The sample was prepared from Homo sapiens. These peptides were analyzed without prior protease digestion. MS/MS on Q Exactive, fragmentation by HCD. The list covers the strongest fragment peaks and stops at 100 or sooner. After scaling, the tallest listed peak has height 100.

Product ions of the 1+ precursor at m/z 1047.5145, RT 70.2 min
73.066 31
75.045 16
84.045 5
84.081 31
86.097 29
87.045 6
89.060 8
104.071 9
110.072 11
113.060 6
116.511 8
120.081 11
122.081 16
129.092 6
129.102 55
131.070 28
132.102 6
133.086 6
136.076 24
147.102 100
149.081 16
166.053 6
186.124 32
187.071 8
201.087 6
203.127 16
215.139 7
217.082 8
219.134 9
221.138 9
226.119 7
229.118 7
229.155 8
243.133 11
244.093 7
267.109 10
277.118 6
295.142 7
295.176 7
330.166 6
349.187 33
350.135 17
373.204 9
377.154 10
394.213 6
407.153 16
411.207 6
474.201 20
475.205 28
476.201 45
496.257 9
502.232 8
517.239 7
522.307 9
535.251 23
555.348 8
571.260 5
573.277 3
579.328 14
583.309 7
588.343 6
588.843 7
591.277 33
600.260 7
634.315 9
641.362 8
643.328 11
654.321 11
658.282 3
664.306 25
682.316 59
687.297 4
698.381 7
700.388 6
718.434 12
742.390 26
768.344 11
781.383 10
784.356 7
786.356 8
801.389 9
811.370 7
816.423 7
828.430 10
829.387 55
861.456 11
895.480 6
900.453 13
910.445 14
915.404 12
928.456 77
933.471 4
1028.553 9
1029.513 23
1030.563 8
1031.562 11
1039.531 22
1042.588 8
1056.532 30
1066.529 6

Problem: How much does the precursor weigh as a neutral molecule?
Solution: Take the m/z, subtract 1.00728, multiply what remains by 1, and you get 1046.507 Da.

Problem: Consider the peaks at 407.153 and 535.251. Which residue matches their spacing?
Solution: Gap: 128.098 | Match: lysine (K) | Residue mass: 128.095

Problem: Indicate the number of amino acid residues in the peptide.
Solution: 9 amino acid residues.

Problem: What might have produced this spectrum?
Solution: GEYGKFFVT (confidence 99%)

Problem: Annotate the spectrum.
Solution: b8 (928.456), b6 (682.316), b7 (829.387), internal-YGK (349.187), K-NH3 immonium (84.081), b6-H2O (664.306), Y immonium (136.076), p-H2O (1029.513), b5 (535.251), b3 (350.135), b4 (407.153), b8-H2O (910.445), F immonium (120.081), y7 (861.456), a6 (654.321), a7 (801.389), internal-KFFV (522.307), y2 (219.134), internal-YGKF (496.257), b2 (187.071), y5 (641.362), b7-H2O (811.370), y6 (698.381), b5-H2O (517.239), internal-FFV (394.213), E-H2O immonium (84.045)

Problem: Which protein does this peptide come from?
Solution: Rho GTPase-activating protein 17 (ARHGAP17, Q68EM7), residues 206 to 214.